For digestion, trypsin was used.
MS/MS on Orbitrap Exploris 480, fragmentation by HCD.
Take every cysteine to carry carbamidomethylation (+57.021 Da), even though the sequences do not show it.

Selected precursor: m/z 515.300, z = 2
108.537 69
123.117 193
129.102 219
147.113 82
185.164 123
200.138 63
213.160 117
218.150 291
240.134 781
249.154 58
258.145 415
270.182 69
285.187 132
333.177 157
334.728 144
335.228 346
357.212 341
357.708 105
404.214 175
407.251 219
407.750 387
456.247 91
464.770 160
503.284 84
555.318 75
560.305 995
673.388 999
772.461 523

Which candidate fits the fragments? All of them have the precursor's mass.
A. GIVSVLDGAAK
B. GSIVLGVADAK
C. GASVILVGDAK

Answer: B (GSIVLGVADAK). b and y ions matched in the spectrum: 5 for A, 10 for B and 4 for C.

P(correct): 0.99
Fragment assignments: 673.388 (y7+), 560.305 (y6+), 240.134 (b3-H2O+), 772.461 (y8+), 258.145 (b3+), 357.212 (b4+), 218.150 (y2+), 129.102 (y1-H2O+), 404.214 (y4+), 333.177 (y3+), 185.164 (int IV-CO), 213.160 (int IV), 503.284 (y5+), 147.113 (y1+), 270.182 (int VLG), 200.138 (y2-H2O+)